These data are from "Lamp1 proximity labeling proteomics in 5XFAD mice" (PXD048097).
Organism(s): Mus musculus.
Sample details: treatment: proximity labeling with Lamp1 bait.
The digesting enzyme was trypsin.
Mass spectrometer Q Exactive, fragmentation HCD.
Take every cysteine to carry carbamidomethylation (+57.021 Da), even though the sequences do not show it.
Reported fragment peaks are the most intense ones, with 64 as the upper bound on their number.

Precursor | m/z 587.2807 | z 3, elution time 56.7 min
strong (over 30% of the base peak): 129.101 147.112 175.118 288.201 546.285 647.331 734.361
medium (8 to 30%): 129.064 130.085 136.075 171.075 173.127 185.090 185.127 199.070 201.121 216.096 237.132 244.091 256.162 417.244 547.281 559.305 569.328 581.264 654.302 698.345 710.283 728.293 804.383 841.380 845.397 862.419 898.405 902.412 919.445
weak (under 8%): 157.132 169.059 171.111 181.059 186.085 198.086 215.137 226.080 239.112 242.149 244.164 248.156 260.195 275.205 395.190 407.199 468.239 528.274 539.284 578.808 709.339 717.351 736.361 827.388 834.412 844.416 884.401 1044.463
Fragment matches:
175.118,y1
288.201,y2
417.244,y3
546.285,y4
647.331,y5
734.361,y6
862.419,y7
919.445,y8
709.339,y12(2+)
244.091,b2
581.264,b5
728.293,b6
841.380,b7
898.405,b8
528.274,y4-H2O
844.416,y7-H2O
845.397,y7-NH3
902.412,y8-NH3
226.080,b2-H2O
710.283,b6-H2O
216.096,a2
171.111,int. LG
186.085,int. GQ
237.132,int. VH
239.112,int. HT
Potential peptides:
#1 NEVHTM[Oxidation]LGQSTEEIR | 0.99
PTMs: oxidation on M6 | Precursor error: -0.2 ppm | Explained intensity: 58% | Bonds covered: 12 of 14 | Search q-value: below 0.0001 | Protein match: Apolipoprotein E (Apoe, P08226) | Position in protein: 130-144 | Species: Mus musculus | Neutral mass: 1758.820 Da | Stretches of unproven order: N1-E2, H4-T5